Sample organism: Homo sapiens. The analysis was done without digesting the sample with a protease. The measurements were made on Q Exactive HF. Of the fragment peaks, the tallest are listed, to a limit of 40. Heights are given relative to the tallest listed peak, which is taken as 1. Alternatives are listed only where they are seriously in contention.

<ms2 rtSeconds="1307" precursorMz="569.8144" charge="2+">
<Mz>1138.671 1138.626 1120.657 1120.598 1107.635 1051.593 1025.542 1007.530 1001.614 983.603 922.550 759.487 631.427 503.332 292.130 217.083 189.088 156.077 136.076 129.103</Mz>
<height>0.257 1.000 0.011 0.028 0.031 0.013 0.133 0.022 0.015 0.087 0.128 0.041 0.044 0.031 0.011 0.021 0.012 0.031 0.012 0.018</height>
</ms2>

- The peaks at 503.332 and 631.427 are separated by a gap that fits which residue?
  For a gap of 128.095, the match is lysine (K), with residue mass 128.095.

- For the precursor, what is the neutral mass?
  The value is 1137.614 Da, the product of (m/z − 1.00728) and 2.

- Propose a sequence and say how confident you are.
  SEYQKSKRI (0.99)

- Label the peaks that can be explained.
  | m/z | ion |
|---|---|
| 503.332 | y(4) |
| 631.427 | y(5) |
| 759.487 | y(6) |
| 922.550 | y(7) |
| 1051.593 | y(8) |
| 217.083 | b(2) |
| 1007.530 | b(8) |
| 189.088 | a(2) |
| 1138.626 | p |
| 136.076 | imm. Y |